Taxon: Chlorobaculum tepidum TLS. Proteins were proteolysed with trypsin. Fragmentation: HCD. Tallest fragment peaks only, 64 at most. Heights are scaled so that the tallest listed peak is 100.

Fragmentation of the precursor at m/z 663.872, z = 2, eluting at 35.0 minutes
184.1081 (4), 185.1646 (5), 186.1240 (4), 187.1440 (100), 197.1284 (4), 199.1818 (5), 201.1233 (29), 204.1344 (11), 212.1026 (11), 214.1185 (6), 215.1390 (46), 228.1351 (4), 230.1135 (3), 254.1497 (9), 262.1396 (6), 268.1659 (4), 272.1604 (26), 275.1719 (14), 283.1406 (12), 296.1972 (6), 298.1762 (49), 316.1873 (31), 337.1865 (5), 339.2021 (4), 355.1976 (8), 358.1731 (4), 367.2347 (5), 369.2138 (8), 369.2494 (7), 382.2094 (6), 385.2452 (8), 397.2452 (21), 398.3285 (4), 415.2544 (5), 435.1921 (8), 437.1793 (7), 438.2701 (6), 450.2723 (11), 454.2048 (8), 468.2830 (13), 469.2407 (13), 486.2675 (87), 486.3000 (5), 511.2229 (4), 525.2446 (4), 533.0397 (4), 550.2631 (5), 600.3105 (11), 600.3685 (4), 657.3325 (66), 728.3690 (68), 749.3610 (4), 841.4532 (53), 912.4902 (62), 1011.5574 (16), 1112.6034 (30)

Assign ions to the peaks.
y2 +GK (204.1344), y3 +A (275.1719), y5 +PN (486.2675), y6 +N (600.3105), y7 +G (657.3325), y8 +A (728.3690), y9 +L (841.4532), y10 +A (912.4902), y11 +V (1011.5574), y12 +T (1112.6034), b2 +TI (215.1390), b3 +T (316.1873), b4 +V (415.2544), y2-H2O (186.1240), y5-NH3 (469.2407), b2-H2O (197.1284), b3-H2O (298.1762), b4-H2O (397.2452), b5-H2O (468.2830), a2 (187.1440), internal NP-CO (184.1081), internal TV (201.1233), internal NP (212.1026), internal TVA-H2O (254.1497), internal TVA (272.1604), internal PNA (283.1406), internal ITVA (385.2452)

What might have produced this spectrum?
TITVALAGNPNAGK
Match probability: 0.99